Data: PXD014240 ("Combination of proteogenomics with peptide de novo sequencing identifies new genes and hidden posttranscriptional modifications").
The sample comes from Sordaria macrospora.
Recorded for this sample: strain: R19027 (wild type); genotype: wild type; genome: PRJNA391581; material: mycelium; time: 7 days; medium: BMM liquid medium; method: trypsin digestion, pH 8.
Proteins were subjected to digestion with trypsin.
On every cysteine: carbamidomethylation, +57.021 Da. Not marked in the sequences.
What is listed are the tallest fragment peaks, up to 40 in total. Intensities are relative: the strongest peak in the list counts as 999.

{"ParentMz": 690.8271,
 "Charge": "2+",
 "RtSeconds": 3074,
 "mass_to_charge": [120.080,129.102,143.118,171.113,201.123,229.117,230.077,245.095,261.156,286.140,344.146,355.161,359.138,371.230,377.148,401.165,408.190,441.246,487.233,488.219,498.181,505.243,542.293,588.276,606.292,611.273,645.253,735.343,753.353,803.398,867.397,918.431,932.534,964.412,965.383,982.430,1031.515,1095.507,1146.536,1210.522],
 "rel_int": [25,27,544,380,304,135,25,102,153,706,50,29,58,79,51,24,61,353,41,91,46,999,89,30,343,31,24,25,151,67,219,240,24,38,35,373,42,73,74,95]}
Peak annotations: y2 at 261.156 | y3 at 408.190 | y4 at 505.243 | y5 at 606.292 | y6 at 753.353 | y7 at 867.397 | y8 at 982.430 | y9 at 1095.507 | y10 at 1210.522 | b2 at 171.113 | b3 at 286.140 | y1-H2O at 129.102 | y4-CH4SO at 441.246 | y4-H2O at 487.233 | y4-NH3 at 488.219 | y5-CH4SO at 542.293 | y5-H2O at 588.276 | y6-H2O at 735.343 | y7-CH4SO at 803.398 | y8-CH4SO at 918.431 | y8-H2O at 964.412 | y9-CH4SO at 1031.515 | y10-CH4SO at 1146.536 | b6-NH3 at 611.273 | a2 at 143.118 | int(LD-CO) at 201.123 | int(LD) at 229.117 | int(DN) at 230.077 | int(PM[Oxidation]) at 245.095 | int(DID) at 344.146 | int(PM[Oxidation]N) at 359.138 | int(DNF) at 377.148 | imm(F) at 120.080
Proposed peptides:
- GLDIDNFTPM[Oxidation]NK | high, 99%
Mods: oxidation on M10
Calculated mass: 1379.6391 Da
Mass error: +0.4 ppm
Share of listed intensity explained: 96%
Bonds covered: 9 of 11
From protein: Protein kinase domain-containing protein (SMACR_04408, A0A8S8ZN98)
Position in protein: 354-365
Observed mass: 1379.640 Da
Stretches of unproven order: G1-L2, N11-K12